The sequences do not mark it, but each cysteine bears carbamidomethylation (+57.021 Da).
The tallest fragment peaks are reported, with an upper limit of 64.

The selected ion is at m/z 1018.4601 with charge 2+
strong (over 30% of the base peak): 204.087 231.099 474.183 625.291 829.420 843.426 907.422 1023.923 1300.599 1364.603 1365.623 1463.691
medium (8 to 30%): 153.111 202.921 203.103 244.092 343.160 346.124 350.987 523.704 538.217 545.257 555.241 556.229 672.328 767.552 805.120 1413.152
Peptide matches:
1. TEDQVVAEEQPNATM[Oxidation]ETK: 90%
Modified residues: oxidation on M15
Chemical formula: C82H134N22O36S
Precursor error: +0.2 ppm
Matched intensity: 64%
Measured neutral mass: 2034.906 Da
Termini: one end was not made by the enzyme
Residues whose order the peaks leave open: T1-E2, A7-Q10, P11-A13, T14-K18
Fragment ions: 625.291: y5 | 907.422: y8 | 1364.603: y12 | 1463.691: y13 | 231.099: b2 | 346.124: b3 | 474.183: b4 | 672.328: b6 | 843.426: y8-64 | 1300.599: y12-64 | 555.241: b5-18 | 556.229: b5-17 | 203.103: a2 | 244.092: int DQ | 343.160: int DQV

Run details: enzyme=trypsin. The spectra were recorded with HCD fragmentation.